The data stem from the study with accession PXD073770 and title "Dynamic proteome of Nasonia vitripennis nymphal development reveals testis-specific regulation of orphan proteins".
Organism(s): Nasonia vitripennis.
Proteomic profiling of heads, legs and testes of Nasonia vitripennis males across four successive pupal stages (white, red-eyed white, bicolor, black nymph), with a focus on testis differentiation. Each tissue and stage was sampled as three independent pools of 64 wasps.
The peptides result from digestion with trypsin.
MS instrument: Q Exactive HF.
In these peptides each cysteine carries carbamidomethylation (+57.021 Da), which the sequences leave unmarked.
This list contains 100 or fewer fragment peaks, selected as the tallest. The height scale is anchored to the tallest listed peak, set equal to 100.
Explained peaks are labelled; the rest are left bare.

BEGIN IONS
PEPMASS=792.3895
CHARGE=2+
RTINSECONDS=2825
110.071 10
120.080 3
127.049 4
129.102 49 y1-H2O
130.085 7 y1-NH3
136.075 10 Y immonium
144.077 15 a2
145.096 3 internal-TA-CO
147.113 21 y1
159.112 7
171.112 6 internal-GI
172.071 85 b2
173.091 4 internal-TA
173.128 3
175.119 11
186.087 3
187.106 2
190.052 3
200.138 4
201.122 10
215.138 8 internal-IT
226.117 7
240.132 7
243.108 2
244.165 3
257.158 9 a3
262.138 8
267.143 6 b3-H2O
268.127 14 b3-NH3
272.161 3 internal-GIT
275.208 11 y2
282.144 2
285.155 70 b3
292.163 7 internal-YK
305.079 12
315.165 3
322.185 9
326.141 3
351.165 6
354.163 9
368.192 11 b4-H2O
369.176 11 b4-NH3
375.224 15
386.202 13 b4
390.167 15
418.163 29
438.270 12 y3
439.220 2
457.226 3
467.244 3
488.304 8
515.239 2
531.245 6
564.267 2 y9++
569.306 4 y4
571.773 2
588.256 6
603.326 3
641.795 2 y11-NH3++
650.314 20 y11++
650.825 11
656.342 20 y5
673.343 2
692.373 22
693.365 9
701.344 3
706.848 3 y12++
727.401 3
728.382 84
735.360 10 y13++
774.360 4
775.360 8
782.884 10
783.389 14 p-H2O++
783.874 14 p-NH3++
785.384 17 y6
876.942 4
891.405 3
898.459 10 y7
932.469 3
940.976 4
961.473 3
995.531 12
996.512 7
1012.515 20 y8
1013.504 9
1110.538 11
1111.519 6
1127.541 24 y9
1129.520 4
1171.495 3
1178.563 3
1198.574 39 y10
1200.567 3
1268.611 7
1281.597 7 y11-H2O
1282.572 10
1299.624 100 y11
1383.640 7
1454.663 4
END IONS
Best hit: NGITADNIESMYKK [99%]
Elemental formula: C67H110N18O24S
Theoretical neutral mass: 1582.7661 Da
Precursor mass error: -1.0 ppm
Bond coverage: 13 of 13
Neutral mass: 1582.764 Da
Order not fixed by the main ion series: none